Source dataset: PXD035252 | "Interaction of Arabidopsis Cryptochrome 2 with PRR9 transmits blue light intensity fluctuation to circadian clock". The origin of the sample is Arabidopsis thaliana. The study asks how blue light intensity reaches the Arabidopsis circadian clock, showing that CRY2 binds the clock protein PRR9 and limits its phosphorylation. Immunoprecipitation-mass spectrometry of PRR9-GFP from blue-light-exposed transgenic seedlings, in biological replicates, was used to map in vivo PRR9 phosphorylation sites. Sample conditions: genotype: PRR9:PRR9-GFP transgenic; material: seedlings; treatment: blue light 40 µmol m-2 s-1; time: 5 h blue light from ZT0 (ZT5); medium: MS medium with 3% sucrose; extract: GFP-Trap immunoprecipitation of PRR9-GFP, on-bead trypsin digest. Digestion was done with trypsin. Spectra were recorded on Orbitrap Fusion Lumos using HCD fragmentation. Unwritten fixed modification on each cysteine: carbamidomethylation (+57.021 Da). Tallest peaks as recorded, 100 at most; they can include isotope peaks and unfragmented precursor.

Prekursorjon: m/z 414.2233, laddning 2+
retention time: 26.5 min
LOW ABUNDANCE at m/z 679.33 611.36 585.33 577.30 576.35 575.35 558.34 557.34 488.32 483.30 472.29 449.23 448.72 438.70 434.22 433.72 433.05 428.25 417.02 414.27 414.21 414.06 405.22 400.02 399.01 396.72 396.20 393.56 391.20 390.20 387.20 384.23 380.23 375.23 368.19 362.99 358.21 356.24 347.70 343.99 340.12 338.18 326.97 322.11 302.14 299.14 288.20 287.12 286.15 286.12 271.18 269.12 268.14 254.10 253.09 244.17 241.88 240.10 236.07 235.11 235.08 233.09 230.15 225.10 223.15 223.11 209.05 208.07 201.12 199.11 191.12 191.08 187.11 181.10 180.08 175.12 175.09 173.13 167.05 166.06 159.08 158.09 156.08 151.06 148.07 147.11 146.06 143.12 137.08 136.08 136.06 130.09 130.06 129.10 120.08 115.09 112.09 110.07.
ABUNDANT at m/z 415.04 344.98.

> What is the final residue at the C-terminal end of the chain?
Arginine [R].

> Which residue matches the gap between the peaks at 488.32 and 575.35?
It works out to 87.03, which fits serine (S) (residue mass 87.03).

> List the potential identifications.
DHSISLR, firm

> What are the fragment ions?
575.35	y5
253.09	b2
175.12	y1
110.07	Imm-H
225.10	a2
576.35	y5 M+1
488.32	y4
375.23	y3
158.09	y1-NH3
405.22	p-H2O++
235.08	b2-H2O
112.09	Imm-R-NH3
347.70	y6-H2O++
322.11	b3-H2O
271.18	y2-NH3
340.12	b3
557.34	y5-H2O
288.20	y2
358.21	y3-NH3
254.10	b2 M+1

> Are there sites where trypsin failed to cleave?
No missed cleavages.

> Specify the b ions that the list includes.
b2 and b3.

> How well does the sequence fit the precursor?
Against the calculated m/z of 414.2221, the error is +2.8 ppm.